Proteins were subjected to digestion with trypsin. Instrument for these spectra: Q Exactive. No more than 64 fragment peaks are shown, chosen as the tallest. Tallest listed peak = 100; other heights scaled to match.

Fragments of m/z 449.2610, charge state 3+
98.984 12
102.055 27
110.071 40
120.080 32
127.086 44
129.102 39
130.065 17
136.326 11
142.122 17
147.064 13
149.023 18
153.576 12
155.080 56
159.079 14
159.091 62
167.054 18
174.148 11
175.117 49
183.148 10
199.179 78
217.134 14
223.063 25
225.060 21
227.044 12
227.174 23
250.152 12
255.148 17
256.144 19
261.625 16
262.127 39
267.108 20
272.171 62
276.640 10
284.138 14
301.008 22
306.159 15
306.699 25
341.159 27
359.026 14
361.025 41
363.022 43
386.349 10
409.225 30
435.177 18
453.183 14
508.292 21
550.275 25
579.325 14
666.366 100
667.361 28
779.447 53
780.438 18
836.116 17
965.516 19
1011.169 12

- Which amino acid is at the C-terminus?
  Arginine, written R.

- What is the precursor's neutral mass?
  Multiplying (m/z − 1.00728) by 3 gives a neutral mass of 1344.761 Da.

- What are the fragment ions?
  - y6, 666.366
- a2, 199.179
- y2, 272.171
- immonium W, 159.091
- y7, 779.447
- y1, 175.117
- immonium H, 110.071
- y3, 409.225
- GPW internal, 341.159
- b2, 227.174
- y4, 508.292
- y8, 965.516
- y2-NH3, 255.148
- y5, 579.325

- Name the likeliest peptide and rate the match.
  LLGPWLSAVHPR (99%)

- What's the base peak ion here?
  m/z 666.366 is y6: the last 6 residues (SAVHPR), charge 1+.

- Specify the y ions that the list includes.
  y1, y2, y3, y4, y5, y6, y7 and y8.

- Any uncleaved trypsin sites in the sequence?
  Zero.